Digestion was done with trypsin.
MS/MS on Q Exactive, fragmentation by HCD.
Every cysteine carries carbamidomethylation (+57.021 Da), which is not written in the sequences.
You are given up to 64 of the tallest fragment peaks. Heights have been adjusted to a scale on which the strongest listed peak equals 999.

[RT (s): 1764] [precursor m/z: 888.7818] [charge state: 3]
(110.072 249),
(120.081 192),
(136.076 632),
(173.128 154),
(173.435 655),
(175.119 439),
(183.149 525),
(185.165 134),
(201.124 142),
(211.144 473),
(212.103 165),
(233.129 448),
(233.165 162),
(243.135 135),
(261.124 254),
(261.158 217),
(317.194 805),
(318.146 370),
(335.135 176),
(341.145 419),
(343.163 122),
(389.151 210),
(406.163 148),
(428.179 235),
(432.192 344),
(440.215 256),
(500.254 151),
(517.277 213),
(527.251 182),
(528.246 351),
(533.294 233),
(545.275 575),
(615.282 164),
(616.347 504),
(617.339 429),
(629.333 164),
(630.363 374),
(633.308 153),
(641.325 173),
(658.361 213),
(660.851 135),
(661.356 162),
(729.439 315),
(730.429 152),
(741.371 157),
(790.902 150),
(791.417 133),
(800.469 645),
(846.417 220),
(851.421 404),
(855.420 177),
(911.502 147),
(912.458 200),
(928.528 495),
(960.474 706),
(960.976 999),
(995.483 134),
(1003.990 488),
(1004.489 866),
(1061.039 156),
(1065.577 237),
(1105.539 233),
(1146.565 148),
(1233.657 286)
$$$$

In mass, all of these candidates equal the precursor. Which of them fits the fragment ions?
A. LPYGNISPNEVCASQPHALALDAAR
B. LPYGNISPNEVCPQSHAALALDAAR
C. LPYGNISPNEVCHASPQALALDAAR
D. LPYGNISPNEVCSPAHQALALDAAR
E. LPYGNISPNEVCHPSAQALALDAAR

D - LPYGNISPNEVCSPAHQALALDAAR. b and y ion matches: 11 for A, 11 for B, 12 for C, 16 for D and 12 for E.

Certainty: 0.99
Annotated peaks:
ion	m/z
imm(H)	110.07
imm(Y)	136.08
int. IS-28	173.13
y1	175.12
a2	183.15
int. IS	201.12
b2	211.14
int. PN	212.10
int. PY-28	233.13
int. PY	261.12
y3	317.19
int. PYG	318.15
int. YGN	335.14
int. PNE	341.15
int. NEV	343.16
int. EVC	389.15
int. SPNE	428.18
int. PYGN	432.19
int. PNEV	440.22
a5	517.28
b5-18	527.25
b5-17	528.25
y10(2+)	533.29
b5	545.28
y6	616.35
y12(2+)	617.34
a6	630.36
b6-17	641.33
b6	658.36
y13(2+)	660.85
y13(2+) iso1	661.36
y7	729.44
y8	800.47
y16-17(2+)	846.42
y9-17	911.50
y9	928.53
y18(2+)	960.47
y18(2+) iso1	960.98
y19-17(2+)	995.48
y19(2+)	1003.99
y19(2+) iso1	1004.49
y10	1065.58
y12	1233.66